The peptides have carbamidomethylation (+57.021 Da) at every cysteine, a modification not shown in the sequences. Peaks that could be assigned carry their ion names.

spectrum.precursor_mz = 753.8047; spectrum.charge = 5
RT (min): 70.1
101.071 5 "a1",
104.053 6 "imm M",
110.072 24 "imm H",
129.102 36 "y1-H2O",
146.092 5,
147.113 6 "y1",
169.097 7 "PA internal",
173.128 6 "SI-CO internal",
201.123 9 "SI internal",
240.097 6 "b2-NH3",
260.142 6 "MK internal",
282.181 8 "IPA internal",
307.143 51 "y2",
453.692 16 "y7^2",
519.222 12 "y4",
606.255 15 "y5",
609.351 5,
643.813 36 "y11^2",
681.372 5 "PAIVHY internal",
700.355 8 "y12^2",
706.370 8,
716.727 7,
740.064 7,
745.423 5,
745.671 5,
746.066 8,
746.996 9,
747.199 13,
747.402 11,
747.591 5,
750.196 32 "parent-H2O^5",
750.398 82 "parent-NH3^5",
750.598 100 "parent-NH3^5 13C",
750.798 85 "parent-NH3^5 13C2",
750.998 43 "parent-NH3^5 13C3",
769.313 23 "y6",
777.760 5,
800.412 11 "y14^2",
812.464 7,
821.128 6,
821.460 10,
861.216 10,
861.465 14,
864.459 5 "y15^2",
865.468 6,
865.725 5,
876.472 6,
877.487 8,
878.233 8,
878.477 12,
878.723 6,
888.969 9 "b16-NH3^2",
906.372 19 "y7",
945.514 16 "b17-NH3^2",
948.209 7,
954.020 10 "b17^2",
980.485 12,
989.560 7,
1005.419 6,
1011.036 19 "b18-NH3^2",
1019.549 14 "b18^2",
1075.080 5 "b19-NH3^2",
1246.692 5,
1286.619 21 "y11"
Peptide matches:
* QQEGETRLALVQRNVAIMKSIIPAIVHYSPDCK (90%)
Monoisotopic mass: 3763.9866 Da; Precursor error: +0.1 ppm; Share of listed intensity explained: 77%; From protein: L-lactate dehydrogenase C chain (LDHC, P07864); Protein's organism: Homo sapiens

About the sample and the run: Sample from Homo sapiens. Sample conditions: material: ejaculated spermatozoa. Digest: trypsin. Fragmentation = HCD.